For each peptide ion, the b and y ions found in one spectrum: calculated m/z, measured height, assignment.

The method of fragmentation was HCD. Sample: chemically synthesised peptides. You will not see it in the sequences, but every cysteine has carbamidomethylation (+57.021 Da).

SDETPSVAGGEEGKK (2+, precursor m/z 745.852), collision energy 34
(147.1128,4) <y1+>
(203.0663,36) <b2+>
(275.2078,1) <y2+>
(332.1089,33) <b3+>
(332.2292,7) <y3+>
(433.1565,19) <b4+>
(437.7351,1) <y9++>
(461.2718,6) <y4+>
(481.2511,2) <y10++>
(529.7775,43) <y11++>
(580.3013,9) <y12++>
(590.3144,2) <y5+>
(617.2413,1) <b6+>
(644.8226,2) <y13++>
(647.3359,5) <y6+>
(704.3574,26) <y7+>
(716.3098,2) <b7+>
(775.3945,45) <y8+>
(787.3469,1) <b8+>
(874.4629,12) <y9+>
(961.4949,18) <y10+>
(1058.5476,100) <y11+>
(1159.5953,6) <y12+>
(1288.6379,1) <y13+>

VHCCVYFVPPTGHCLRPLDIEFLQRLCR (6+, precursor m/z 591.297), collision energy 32
(175.1190,7) <y1+>
(237.1346,14) <b2+>
(279.1016,4) <b4++>
(328.6358,5) <b5++>
(335.1496,1) <y2+>
(397.1653,14) <b3+>
(410.1674,2) <b6++>
(423.2423,1) <y6++>
(448.2337,3) <y3+>
(483.7017,3) <b7++>
(488.2660,1) <y11+++>
(496.7766,16) <y7++>
(557.1959,34) <b4+>
(561.2979,2) <y8++>
(617.8399,24) <y9++>
(656.2643,43) <b5+>
(663.6889,7) <y15+++>
(675.3533,1) <y10++>
(709.3752,5) <y16+++>
(728.3823,14) <y17+++>
(732.3934,3) <y5+>
(762.0649,29) <y18+++>
(780.4218,10) <y12++>
(794.4158,100) <y19+++>
(819.3276,20) <b6+>
(826.7667,49) <y20+++>
(859.7896,3) <y21+++>
(966.3961,12) <b7+>
(1148.5630,2) <y27+++>

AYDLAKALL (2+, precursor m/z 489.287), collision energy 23
(132.1019,34) <y1+>
(235.1077,59) <b2+>
(245.1860,6) <y2+>
(314.7232,1) <y6++>
(316.2231,1) <y3+>
(331.6790,1) <b6++>
(350.1347,54) <b3+>
(367.1976,2) <b7++>
(372.2367,1) <y7++>
(423.7396,3) <b8++>
(444.3181,14) <y4+>
(453.7684,12) <y8++>
(463.2187,8) <b4+>
(515.3552,43) <y5+>
(534.2559,6) <b5+>
(628.4392,28) <y6+>
(662.3508,3) <b6+>
(733.3879,19) <b7+>
(743.4662,100) <y7+>
(846.4720,27) <b8+>
(906.5295,3) <y8+>

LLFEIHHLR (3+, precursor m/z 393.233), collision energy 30
(175.1190,35) <y1+>
(213.1346,5) <y3++>
(227.1754,13) <b2+>
(281.6641,67) <y4++>
(288.2030,24) <y2+>
(338.2061,44) <y5++>
(402.7274,22) <y6++>
(425.2619,91) <y3+>
(476.2616,87) <y7++>
(502.2898,1) <b8++>
(503.2864,1) <b4+>
(532.8036,18) <y8++>
(562.3209,100) <y4+>
(675.4049,57) <y5+>
(804.4475,37) <y6+>
(951.5159,7) <y7+>

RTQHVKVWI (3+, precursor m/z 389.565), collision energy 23
(132.1019,60) <y1+>
(258.1561,5) <b2+>
(262.1404,32) <b4++>
(311.6746,8) <b5++>
(318.1812,12) <y2+>
(375.7221,34) <b6++>
(386.2146,31) <b3+>
(391.2396,12) <y6++>
(417.2496,4) <y3+>
(425.2563,68) <b7++>
(518.2960,100) <b8++>
(523.2736,24) <b4+>
(545.3446,15) <y4+>
(622.3420,21) <b5+>
(644.4130,20) <y5+>
(750.4370,6) <b6+>
(781.4719,4) <y6+>
(849.5054,5) <b7+>